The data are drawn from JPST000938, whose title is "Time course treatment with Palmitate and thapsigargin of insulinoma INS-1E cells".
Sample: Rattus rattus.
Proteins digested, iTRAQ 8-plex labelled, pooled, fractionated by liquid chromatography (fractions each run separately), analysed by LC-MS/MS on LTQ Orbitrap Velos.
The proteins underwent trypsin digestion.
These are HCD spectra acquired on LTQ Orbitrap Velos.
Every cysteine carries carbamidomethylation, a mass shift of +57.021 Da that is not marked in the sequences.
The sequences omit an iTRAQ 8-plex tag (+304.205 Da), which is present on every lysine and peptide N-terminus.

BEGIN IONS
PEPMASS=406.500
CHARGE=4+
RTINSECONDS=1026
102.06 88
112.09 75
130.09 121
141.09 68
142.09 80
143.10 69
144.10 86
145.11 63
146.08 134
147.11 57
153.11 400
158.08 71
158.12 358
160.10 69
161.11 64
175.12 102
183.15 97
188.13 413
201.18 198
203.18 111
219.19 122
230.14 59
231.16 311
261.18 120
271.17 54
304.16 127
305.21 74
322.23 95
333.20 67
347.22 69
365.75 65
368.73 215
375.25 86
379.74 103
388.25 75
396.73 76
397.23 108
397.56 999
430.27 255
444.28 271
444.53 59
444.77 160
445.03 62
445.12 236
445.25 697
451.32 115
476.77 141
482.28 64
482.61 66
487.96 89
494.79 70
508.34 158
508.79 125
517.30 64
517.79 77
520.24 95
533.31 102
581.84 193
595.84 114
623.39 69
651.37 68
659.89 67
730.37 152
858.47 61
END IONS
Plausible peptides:
- RPLSEERK [99%]
Modified residues: only the fixed ones
Formula: C56[13C]14H123N21[15N]2O20
Intensity explained: 17%
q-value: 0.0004
From protein: Secretogranin-1 (Chgb, O35314)
Location: 296-303
Measured neutral mass: 1621.971 Da
Residues whose order the peaks leave open: none
Fragment annotation:
102.06,imm. E
112.09,imm. R-NH3
231.16,b1 2+
271.17,b2-NH3 2+
305.21,whole tag
368.73,y3 2+
379.74,b4 2+
451.32,y1
476.77,y5 2+
508.79,b6 2+
533.31,y6 2+
581.84,y7 2+